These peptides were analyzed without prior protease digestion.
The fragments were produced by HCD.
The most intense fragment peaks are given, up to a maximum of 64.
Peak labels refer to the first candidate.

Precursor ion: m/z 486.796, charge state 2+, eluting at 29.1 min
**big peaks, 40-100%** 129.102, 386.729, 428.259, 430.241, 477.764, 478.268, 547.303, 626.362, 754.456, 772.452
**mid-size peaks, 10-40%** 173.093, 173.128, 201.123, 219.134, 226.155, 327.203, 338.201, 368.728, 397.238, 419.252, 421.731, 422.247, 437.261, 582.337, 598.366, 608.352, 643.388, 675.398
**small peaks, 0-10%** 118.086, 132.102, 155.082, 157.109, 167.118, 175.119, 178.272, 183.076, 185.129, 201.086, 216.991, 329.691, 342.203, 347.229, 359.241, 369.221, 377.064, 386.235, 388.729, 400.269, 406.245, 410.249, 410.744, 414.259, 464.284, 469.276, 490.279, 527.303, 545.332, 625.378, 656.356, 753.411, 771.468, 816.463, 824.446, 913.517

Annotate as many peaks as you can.
y1 118.09 | y2-H2O 201.12 | y2 219.13 | int. PTK 327.20 | y3 347.23 | b7-H2O²⁺ 368.73 | b7-NH3²⁺ 369.22 | a4 400.27 | b4-H2O 410.25 | b8-H2O²⁺ 419.25 | b4 428.26 | y5 545.33 | a6 598.37 | b6-H2O 608.35 | b6 626.36 | b7 754.46

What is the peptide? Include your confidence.
RSALPTKTV
Confidence in the match: near certain

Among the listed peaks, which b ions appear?
b4, b6 and b7.

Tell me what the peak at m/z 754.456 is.
At m/z 754.456 the ion is b7, which denotes the first 7 residues (RSALPTK), charge 1+.